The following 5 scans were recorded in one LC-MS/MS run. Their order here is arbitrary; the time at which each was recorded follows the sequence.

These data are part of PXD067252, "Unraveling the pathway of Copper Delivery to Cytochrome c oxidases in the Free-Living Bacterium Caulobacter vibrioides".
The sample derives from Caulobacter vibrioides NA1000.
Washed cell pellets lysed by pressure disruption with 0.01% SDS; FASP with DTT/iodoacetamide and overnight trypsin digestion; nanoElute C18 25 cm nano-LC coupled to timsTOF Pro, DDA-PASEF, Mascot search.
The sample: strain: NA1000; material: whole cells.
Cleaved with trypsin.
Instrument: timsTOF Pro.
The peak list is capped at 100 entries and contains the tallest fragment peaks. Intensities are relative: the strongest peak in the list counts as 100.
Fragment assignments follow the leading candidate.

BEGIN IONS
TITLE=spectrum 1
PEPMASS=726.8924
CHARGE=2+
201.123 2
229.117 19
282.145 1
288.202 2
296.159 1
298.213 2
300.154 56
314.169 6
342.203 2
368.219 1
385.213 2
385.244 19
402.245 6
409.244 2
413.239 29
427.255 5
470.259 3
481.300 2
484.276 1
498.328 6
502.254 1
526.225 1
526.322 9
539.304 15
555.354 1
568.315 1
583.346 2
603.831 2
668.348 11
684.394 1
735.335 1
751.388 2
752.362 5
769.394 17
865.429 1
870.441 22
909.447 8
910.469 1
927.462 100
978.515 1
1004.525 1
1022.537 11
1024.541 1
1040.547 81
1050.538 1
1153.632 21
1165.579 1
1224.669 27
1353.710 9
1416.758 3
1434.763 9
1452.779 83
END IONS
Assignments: 201.123 [a2+], 229.117 [b2+], 282.145 [b3-H2O+], 288.202 [y2+], 296.159 [internal EAI-H2O], 298.213 [internal AIL], 300.154 [b3+], 314.169 [internal EAI], 385.244 [a4+], 402.245 [y3+], 413.239 [b4+], 427.255 [internal EAIL], 498.328 [a5+], 526.322 [b5+], 539.304 [y4+], 568.315 [y10-H2O++], 583.346 [b6+], 603.831 [y11-H2O++], 668.348 [y5+], 684.394 [b7+], 751.388 [y6-H2O+], 752.362 [y6-NH3+], 769.394 [y6+], 870.441 [y7+], 909.447 [y8-H2O+], 927.462 [y8+], 1022.537 [y9-H2O+], 1040.547 [y9+], 1153.632 [y10+], 1165.579 [b11+], 1224.669 [y11+], 1353.710 [y12+], 1452.779 [prec+]
Interpretation: VEAILGTTEHNIR
Certainty: 99%
Retention time: 36.1 min

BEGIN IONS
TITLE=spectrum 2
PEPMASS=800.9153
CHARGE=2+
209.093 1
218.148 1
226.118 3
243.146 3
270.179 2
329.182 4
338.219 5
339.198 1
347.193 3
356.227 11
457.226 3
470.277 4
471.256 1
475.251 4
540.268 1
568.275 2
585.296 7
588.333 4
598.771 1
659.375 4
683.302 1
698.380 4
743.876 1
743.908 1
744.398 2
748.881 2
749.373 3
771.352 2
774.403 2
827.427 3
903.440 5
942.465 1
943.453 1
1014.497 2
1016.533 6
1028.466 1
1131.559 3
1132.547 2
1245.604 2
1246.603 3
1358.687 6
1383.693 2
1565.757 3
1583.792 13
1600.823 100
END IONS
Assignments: 218.148 [y2+], 226.118 [b2-NH3+], 243.146 [b2+], 329.182 [y3-H2O+], 338.219 [b3-H2O+], 339.198 [b3-NH3+], 347.193 [y3+], 356.227 [b3+], 470.277 [b4+], 471.256 [internal KLND], 475.251 [y4+], 568.275 [b5-NH3+], 585.296 [b5+], 588.333 [y5+], 659.375 [y6+], 698.380 [b6+], 774.403 [y7+], 827.427 [b7+], 903.440 [y8+], 942.465 [b8+], 1016.533 [y9+], 1131.559 [y10+], 1245.604 [y11+], 1246.603 [y11+ isotope], 1358.687 [y12+], 1383.693 [b12+], 1600.823 [prec+]
Interpretation: NKLNDLEDALQQ(deam)AK
Certainty: 90%
Runners-up: NKLNDLEDALQ(deam)QAK, 10%
The doubt is over which residue is modified.
Retention time: 35.6 min

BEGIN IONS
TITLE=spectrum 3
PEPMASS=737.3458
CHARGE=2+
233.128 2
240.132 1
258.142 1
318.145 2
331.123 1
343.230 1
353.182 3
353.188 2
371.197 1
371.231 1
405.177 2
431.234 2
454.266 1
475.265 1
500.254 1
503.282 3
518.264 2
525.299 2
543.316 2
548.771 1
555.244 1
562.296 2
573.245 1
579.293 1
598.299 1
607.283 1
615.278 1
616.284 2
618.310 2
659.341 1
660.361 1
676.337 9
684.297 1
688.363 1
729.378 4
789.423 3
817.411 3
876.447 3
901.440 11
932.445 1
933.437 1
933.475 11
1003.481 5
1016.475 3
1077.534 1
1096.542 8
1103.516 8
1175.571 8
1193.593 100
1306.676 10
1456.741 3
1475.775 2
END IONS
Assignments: 353.182 [b3-H2O+], 371.197 [b3+], 503.282 [y5+], 555.244 [b5-H2O+], 573.245 [b5+], 607.283 [y11-H2O++], 616.284 [y11++], 618.310 [y6+], 901.440 [y8+], 1016.475 [y9+], 1103.516 [y10+]
Interpretation: Q(deam)LQSDPWDGVEAK
Certainty: 90%
Runners-up: QLQ(deam)SDPWDGVEAK, 5%
The doubt is over which residue is modified.
Retention time: 32.6 min

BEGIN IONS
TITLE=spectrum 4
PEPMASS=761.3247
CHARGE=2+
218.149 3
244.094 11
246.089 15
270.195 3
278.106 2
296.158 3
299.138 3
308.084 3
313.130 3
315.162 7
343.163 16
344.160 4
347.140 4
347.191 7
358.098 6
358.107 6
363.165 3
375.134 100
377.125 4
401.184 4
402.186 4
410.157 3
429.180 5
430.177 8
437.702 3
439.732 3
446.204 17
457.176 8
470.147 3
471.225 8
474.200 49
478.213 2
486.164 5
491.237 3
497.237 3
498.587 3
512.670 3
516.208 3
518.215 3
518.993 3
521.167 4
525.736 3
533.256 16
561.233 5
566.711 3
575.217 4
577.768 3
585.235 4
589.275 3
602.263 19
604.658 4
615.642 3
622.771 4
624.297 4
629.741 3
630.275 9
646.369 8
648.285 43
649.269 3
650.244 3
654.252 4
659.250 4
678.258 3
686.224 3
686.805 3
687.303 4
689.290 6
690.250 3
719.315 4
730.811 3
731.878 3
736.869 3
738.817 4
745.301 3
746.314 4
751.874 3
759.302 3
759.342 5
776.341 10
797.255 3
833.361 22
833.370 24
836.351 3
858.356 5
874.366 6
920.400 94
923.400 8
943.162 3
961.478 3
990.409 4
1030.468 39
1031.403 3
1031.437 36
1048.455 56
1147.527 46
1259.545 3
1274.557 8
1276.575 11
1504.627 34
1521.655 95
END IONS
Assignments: 218.149 [y2+], 244.094 [internal NE], 246.089 [b2+], 343.163 [internal NEV], 347.140 [a3+], 347.191 [y3+], 358.107 [b3-NH3+], 375.134 [b3+], 446.204 [a4+], 457.176 [b4-NH3+], 474.200 [b4+], 516.208 [y10-NH3++], 533.256 [y5+], 585.235 [b5-NH3+], 602.263 [b5+], 630.275 [y6-H2O+], 648.285 [y6+], 686.805 [y13-H2O++], 687.303 [y13-NH3++], 689.290 [b6+], 746.314 [b7+], 759.302 [y7-NH3+], 776.341 [y7+], 833.361 [y8+], 874.366 [b8+], 920.400 [y9+], 1031.437 [y10-NH3+], 1048.455 [y10+], 1147.527 [y11+], 1259.545 [y12-NH3+], 1276.575 [y12+], 1521.655 [prec+]
Interpretation: MNEVQSGQN(deam)GEEAK
Certainty: 99%
Retention time: 14.2 min

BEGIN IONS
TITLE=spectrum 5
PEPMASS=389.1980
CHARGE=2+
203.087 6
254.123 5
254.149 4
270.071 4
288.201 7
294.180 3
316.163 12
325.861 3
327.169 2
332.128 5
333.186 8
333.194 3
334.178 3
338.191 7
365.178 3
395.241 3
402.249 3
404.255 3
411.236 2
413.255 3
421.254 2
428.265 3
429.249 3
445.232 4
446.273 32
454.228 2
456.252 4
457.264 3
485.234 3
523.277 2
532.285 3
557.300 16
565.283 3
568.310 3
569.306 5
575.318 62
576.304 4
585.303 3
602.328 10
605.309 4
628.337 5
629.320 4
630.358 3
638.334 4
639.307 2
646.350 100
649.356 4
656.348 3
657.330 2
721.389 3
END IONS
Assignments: 203.087 [b2+], 316.163 [y3-NH3+], 332.128 [b3+], 333.186 [y3+], 428.265 [y4-H2O+], 429.249 [y4-NH3+], 446.273 [y4+], 557.300 [y5-H2O+], 575.318 [y5+], 628.337 [y6-H2O+], 629.320 [y6-NH3+], 646.350 [y6+]
Interpretation: MAELTGR
Certainty: 95%
Retention time: 28.2 min